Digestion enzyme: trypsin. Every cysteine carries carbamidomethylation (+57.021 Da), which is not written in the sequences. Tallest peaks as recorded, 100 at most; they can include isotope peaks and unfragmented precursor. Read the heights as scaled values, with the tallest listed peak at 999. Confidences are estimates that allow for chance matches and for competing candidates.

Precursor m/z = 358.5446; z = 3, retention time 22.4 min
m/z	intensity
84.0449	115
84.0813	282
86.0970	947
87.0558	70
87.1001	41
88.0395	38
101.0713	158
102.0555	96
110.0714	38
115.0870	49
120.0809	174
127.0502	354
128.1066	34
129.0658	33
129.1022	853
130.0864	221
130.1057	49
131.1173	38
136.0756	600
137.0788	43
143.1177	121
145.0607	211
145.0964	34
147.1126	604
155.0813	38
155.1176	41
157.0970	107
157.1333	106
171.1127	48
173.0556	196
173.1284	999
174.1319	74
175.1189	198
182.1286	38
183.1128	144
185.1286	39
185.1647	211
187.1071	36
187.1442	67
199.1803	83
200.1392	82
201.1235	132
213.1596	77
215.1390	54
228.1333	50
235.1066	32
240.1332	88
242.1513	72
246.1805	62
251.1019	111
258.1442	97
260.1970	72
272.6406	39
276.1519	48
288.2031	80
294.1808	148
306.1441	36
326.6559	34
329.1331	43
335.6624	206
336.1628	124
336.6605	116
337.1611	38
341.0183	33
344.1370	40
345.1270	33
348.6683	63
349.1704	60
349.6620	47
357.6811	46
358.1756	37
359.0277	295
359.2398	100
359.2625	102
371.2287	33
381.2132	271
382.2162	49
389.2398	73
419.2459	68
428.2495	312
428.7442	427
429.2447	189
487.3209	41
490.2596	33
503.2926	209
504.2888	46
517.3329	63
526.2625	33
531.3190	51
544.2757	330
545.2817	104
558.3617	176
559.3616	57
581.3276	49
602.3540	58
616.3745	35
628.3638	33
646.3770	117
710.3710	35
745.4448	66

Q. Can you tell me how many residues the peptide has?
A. 9 residues long.

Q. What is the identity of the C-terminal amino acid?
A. Residue: lysine (K).

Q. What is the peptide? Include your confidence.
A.
1. SLQVEKLEK: 99%

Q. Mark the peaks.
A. immonium E-H2O = 84.0449, immonium K-NH3 = 84.0813, immonium L/I = 86.0970, immonium L/I 13C = 87.1001, immonium Q = 101.0713, immonium E = 102.0555, y(1)-H2O = 129.1022, y(1)-NH3 = 130.0864, y(1)-H2O 13C = 130.1057, y(1) = 147.1126, a(2) = 173.1284, a(2) 13C = 174.1319, b(2)-H2O = 183.1128, b(2) = 201.1235, y(2)-H2O = 258.1442, y(2) = 276.1519, y(3)-H2O = 371.2287, y(3) = 389.2398, b(4) = 428.2495, y(7)-NH3²⁺ = 428.7442, y(7)-NH3²⁺ 13C = 429.2447, y(4) = 517.3329, y(5)-H2O = 628.3638, y(5) = 646.3770, y(6) = 745.4448

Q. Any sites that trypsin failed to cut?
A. Number missed: 1, directly after K6.